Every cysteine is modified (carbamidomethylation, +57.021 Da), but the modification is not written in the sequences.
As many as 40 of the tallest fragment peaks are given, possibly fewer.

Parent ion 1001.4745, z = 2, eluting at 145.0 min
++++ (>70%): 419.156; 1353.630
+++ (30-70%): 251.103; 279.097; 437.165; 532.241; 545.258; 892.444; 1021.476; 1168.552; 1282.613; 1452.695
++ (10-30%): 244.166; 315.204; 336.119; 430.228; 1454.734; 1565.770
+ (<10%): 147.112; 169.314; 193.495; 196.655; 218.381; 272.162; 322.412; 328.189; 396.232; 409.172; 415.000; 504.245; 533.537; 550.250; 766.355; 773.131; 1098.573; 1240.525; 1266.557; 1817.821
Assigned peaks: 147.112 (y1 +K), 244.166 (y2 +P), 315.204 (y3 +A), 430.228 (y4 +D), 545.258 (y5 +N(+0.98)), 892.444 (y8 +SFI), 1021.476 (y9 +E), 1168.552 (y10 +F), 1282.613 (y11 +N), 1353.630 (y12 +A), 1452.695 (y13 +V), 1565.770 (y14 +I), 279.097 (b2 +DY), 336.119 (b3 +G), 437.165 (b4 +T), 550.250 (b5 +I), 419.156 (b4-H2O), 532.241 (b5-H2O), 251.103 (a2), 409.172 (a4), 272.162 (internal-GTI)
Top candidate: DYGTIVANFESFIN(+0.98)DAPK (near certain, 99%)
Intensity explained: 86%
From protein: Tetratricopeptide repeat-like domain-containing protein (B9G79_08960, A0A1Z3N895)
Location: 115-132
Measured neutral mass: 2000.934 Da

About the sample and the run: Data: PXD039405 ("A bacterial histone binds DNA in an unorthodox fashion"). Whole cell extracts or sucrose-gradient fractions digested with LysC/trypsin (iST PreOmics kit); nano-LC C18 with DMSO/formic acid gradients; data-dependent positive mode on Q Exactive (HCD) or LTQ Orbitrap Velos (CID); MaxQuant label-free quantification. The peptides come from proteins digested with trypsin. Fragmented by HCD.